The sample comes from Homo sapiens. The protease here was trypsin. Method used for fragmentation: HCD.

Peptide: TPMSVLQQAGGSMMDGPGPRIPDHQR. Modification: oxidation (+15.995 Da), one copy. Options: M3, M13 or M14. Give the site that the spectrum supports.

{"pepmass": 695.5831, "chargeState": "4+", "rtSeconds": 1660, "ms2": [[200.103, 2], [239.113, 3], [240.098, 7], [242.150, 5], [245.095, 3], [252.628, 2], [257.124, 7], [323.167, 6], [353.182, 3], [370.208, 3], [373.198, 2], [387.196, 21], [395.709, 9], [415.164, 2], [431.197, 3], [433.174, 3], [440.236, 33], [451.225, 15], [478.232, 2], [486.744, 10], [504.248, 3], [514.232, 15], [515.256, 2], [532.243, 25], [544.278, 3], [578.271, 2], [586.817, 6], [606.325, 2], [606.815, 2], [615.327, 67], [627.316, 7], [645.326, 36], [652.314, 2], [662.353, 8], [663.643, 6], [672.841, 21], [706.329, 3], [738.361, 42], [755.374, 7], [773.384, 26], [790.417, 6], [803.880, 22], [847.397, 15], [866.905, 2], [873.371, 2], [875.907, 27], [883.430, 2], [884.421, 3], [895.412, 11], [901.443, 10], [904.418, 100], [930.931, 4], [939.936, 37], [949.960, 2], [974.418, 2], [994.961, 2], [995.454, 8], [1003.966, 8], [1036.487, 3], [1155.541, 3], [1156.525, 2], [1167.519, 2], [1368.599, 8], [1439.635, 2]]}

M3 accounts for b6 at 645.326, y17²⁺ at 904.418 and y18²⁺ at 939.936, which M13 cannot do. The modification must be on M3, not on M14, to fit y13²⁺ at 738.361, y17²⁺ at 904.418 and y18²⁺ at 939.936. M3 bears the modification, and the peptide is TPM(+15.99)SVLQQAGGSMMDGPGPRIPDHQR.

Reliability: 0.90
Other possibilities: PTM(+15.99)SVLQQAGGSMMDGPGPRIPDHQR 0.10
Peak labels, taking the likeliest candidate: 440.24 y3, 652.31 y5, 586.82 y10²⁺, 615.33 y11²⁺, 672.84 y12²⁺, 738.36 y13²⁺, 803.88 y14²⁺, 847.40 y15²⁺, 875.91 y16²⁺, 904.42 y17²⁺, 939.94 y18²⁺, 1003.97 y19²⁺, 433.17 b4, 532.24 b5, 645.33 b6, 773.38 b7, 901.44 b8, 606.33 y11-H2O²⁺, 606.82 y11-NH3²⁺, 866.91 y16-H2O²⁺, 895.41 y17-H2O²⁺, 930.93 y18-H2O²⁺, 994.96 y19-H2O²⁺, 995.45 y19-NH3²⁺, 415.16 b4-H2O, 514.23 b5-H2O, 627.32 b6-H2O, 755.37 b7-H2O, 883.43 b8-H2O, 884.42 b8-NH3, 1155.54 b12-H2O, 1156.53 b12-NH3, 504.25 a5, 200.10 internal QA, 242.15 internal LQ, 245.10 internal PM(+15.99), 257.12 internal QQ, 370.21 internal LQQ, 431.20 internal PM(+15.99)SV, 544.28 internal PM(+15.99)SVL